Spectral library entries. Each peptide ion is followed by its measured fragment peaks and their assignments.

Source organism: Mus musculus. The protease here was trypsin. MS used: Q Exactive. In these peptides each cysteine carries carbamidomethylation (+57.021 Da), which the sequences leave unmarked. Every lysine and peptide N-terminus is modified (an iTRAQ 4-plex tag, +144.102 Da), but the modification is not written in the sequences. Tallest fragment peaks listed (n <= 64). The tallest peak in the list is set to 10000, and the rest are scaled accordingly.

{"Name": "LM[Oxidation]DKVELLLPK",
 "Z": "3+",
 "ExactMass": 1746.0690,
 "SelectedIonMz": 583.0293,
 "mz_array": [102.055, 110.071, 120.081, 130.065, 136.076, 145.108, 159.092, 175.119, 183.149, 217.134, 227.175, 228.182, 230.198, 243.134, 258.193, 291.215, 301.199, 308.173, 362.252, 364.731, 371.277, 388.268, 390.283, 396.730, 400.268, 402.246, 404.298, 405.258, 416.262, 456.259, 478.787, 484.362, 486.304, 501.352, 509.794, 510.786, 520.254, 532.360, 535.335, 553.347, 559.377, 561.698, 567.328, 591.872, 613.404, 614.417, 623.870, 632.335, 643.350, 649.328, 664.335, 666.286, 679.427, 682.390, 761.380, 769.993, 795.474, 812.467, 874.463, 907.544, 908.557, 956.565, 971.517, 1021.645],
 "intensity_array": [569, 2238, 3208, 571, 2422, 4399, 3518, 1511, 735, 1030, 529, 1103, 1259, 508, 2903, 9214, 621, 561, 1482, 535, 1821, 10000, 1943, 515, 518, 616, 667, 604, 996, 735, 2174, 1176, 511, 1189, 667, 3296, 545, 625, 1652, 2131, 530, 2578, 2043, 1025, 1299, 844, 927, 514, 537, 694, 1335, 859, 507, 2014, 728, 878, 2556, 547, 506, 496, 1937, 481, 760, 2034],
 "label": ["immonium E", "", "", "", "", "cleaved tag", "", "", "", "", "", "", "a1", "", "b1", "y1", "", "", "", "", "", "y2", "", "b4 2+", "", "", "", "", "", "b3-CH4SO", "", "", "", "y3", "", "b6 2+", "b3", "", "", "", "", "prec-CH4SO 3+", "b7 2+", "", "", "y8 2+", "b8 2+", "", "", "", "", "", "", "", "", "", "", "", "", "", "", "b6-CH4SO", "", ""]}
How sure: secure

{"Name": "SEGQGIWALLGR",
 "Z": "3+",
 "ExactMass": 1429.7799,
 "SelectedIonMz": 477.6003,
 "mz_array": [110.071, 120.081, 130.065, 132.080, 136.076, 145.108, 147.080, 147.101, 149.081, 158.092, 159.091, 170.060, 175.119, 187.086, 187.144, 215.113, 215.139, 228.051, 228.182, 232.141, 245.124, 246.193, 253.117, 258.124, 260.136, 262.150, 291.214, 301.199, 328.197, 331.173, 333.174, 344.242, 345.224, 347.175, 359.205, 361.183, 362.252, 371.207, 372.236, 378.247, 398.251, 402.247, 418.206, 433.259, 435.232, 438.283, 442.242, 450.245, 451.727, 458.309, 459.273, 460.266, 499.298, 503.292, 508.288, 518.268, 529.345, 546.265, 603.286, 683.338, 688.373, 715.426, 716.370, 811.434],
 "intensity_array": [348, 926, 404, 237, 639, 1728, 520, 192, 289, 530, 1989, 414, 1440, 210, 200, 216, 192, 201, 582, 695, 649, 196, 371, 450, 392, 176, 7953, 383, 286, 734, 176, 169, 743, 210, 302, 304, 10000, 215, 294, 178, 191, 207, 346, 581, 348, 171, 378, 338, 305, 1119, 1732, 1782, 930, 182, 174, 304, 1949, 766, 2999, 393, 366, 1750, 439, 487],
 "label": ["", "", "", "", "", "cleaved tag", "", "", "", "y1-NH3", "immonium W", "", "y1", "", "", "y2-NH3", "", "", "", "b1", "", "", "", "", "", "", "", "", "y3-NH3", "", "", "", "y3", "", "", "b2", "", "internal-IWA", "", "", "", "", "b3", "", "", "", "", "", "", "y4", "", "", "", "", "", "a4", "y5", "b4", "b5", "", "a6", "y6", "b6", ""]}
How sure: secure

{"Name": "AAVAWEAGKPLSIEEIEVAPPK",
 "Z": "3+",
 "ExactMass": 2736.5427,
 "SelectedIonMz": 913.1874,
 "mz_array": [110.071, 120.081, 141.102, 145.109, 159.092, 169.097, 175.119, 188.150, 201.124, 216.146, 228.182, 243.134, 259.092, 259.189, 287.183, 291.215, 298.176, 301.199, 330.225, 341.217, 358.257, 372.176, 386.252, 388.268, 393.249, 401.263, 457.289, 467.310, 483.313, 485.321, 530.306, 535.336, 540.303, 556.358, 572.842, 586.838, 615.376, 643.368, 669.347, 688.394, 691.908, 716.386, 721.421, 726.417, 735.422, 759.426, 772.412, 782.962, 787.424, 843.448, 845.474, 856.486, 921.007, 940.563, 957.534, 992.543, 998.563, 1028.564, 1066.577, 1069.601, 1105.627, 1144.676, 1172.668, 1198.647],
 "intensity_array": [378, 310, 345, 1993, 366, 334, 340, 666, 311, 1418, 1357, 580, 284, 646, 3799, 6279, 481, 336, 534, 348, 2218, 359, 4932, 6284, 263, 703, 4563, 630, 289, 10000, 667, 828, 349, 1731, 301, 1404, 463, 638, 565, 283, 440, 1011, 266, 621, 619, 377, 1136, 278, 1252, 578, 323, 707, 928, 330, 320, 371, 361, 409, 257, 543, 341, 293, 898, 349],
 "label": ["", "", "internal-AP-CO", "cleaved tag", "immonium W", "internal-AP", "", "a1", "internal-LS", "b1", "", "internal-IE", "internal-EE", "a2", "b2", "y1", "internal-PLS", "", "internal-GK", "", "a3", "internal-IEE", "b3", "y2", "", "internal-AGK", "b4", "y3-H2O", "", "y3", "internal-EAGK", "", "internal-PLSIE", "y4", "", "b9 2+", "a5", "b5", "internal-PLSIEE", "", "b11 2+", "", "", "b12-H2O 2+", "b12 2+", "", "b6", "b13-H2O 2+", "", "b7", "", "b14 2+", "b15 2+", "", "", "", "", "", "", "", "", "a9", "b9", ""]}
How sure: secure